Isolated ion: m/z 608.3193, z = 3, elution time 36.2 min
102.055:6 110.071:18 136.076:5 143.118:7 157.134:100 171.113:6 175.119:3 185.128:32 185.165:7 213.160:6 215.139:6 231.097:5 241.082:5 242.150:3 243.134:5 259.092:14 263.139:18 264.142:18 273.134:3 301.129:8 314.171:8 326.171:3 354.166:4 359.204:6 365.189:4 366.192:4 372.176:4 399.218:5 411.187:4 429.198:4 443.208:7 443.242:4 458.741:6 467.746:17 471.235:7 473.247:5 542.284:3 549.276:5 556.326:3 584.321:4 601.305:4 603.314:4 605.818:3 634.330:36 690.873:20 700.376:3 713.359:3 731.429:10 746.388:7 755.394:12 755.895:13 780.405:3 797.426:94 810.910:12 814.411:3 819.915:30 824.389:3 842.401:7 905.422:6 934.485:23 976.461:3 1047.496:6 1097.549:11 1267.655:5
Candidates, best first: {"AIEEIGLYHPVQNPSR": "99%"}
Modified residues: none
Chemical formula: C81H127N23O25
Theoretical neutral mass: 1821.9373 Da
Precursor error: -0.7 ppm
Bonds covered: 13 of 15
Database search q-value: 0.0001
Protein: Small ribosomal subunit protein bS16 (rpsP, D6B919)
Protein positions: 33-48
Protein's organism: Streptomyces albidoflavus
Neutral mass: 1821.936 Da
Stretches of unproven order: A1-I2, P14-S15
Annotated peaks: {"102.055": "Imm-E", "110.071": "Imm-H", "136.076": "Imm-Y", "157.134": "a_2", "175.119": "y_1", "185.128": "b_2", "215.139": "int(IE-CO)", "231.097": "int(EE-CO)", "241.082": "int(EE-H2O)", "243.134": "int(IE)", "259.092": "int(EE)", "273.134": "int(YH-CO)", "301.129": "int(YH)", "314.171": "b_3", "354.166": "int(IEE-H2O)", "359.204": "y_3", "372.176": "int(IEE)", "399.218": "y_7^2", "429.198": "int(EEIG)", "458.741": "y_8-H2O^2", "467.746": "y_8^2", "471.235": "int(GLYH)", "473.247": "y_4", "549.276": "y_9^2", "601.305": "y_5", "605.818": "y_10^2", "634.330": "y_11^2", "690.873": "y_12^2", "700.376": "y_6", "746.388": "y_13-H2O^2", "755.394": "y_13^2", "755.895": "y_13^2 13C", "780.405": "y_7-NH3", "797.426": "y_7", "810.910": "y_14-H2O^2", "819.915": "y_14^2", "934.485": "y_8", "1097.549": "y_9", "1267.655": "y_11"}
Likely interfering peptide: AVAAGMNPMDLK/2 at m/z 609.30, with b_2 171.113, b_3 242.150, y_5 603.314, y_8 905.422, y_9 976.461, y_10 1047.496

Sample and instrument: Protease for the digest: trypsin. Fragment spectra were generated by HCD and measured on Orbitrap Exploris 480.